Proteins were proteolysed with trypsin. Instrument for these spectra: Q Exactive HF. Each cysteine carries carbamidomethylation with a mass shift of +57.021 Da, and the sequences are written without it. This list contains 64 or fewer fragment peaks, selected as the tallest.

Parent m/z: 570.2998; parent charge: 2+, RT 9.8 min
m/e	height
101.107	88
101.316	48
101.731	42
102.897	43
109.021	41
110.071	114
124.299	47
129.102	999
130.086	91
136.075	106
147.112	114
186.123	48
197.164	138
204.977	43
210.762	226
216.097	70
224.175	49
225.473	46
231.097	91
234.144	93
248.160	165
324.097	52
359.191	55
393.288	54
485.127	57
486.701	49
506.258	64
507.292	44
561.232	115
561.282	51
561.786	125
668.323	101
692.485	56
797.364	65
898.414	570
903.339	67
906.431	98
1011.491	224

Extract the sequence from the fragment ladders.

The precursor, m/z 570.2998 with charge state 2+, has neutral mass 1138.585 Da.

With water plus a proton (19.018) as the starting point, the y ladder from the C-terminus reads:
y1 147.112: +128.094 = K
y2 248.160: +101.048 = T
y? 668.323: +420.163 = an unassigned stretch
y? 797.364: +129.041 = E
y? 898.414: +101.050 = T
y? 1011.491: +113.077 = L/I
MH+ exceeds the last y ion by 128.10, corresponding to K

Partial sequence: KLTE{420.163}TK. L = Leu or Ile.

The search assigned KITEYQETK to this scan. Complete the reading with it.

The gap of 420.163 is YQE, calculated 420.164.
Whole peptide: calculated 1138.587 Da, measured 1138.585.

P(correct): 0.99
Peak identities: 147.112 y1+ +K | 248.160 y2+ +T | 668.323 y5+ +YQE | 797.364 y6+ +E | 898.414 y7+ +T | 1011.491 y8+ +I | 129.102 y1-H2O+ | 130.086 y1-NH3+ | 359.191 y3-H2O+ | 224.175 b2-H2O+ | 101.107 a1+ | 561.786 p-NH3++ | 136.075 Y immonium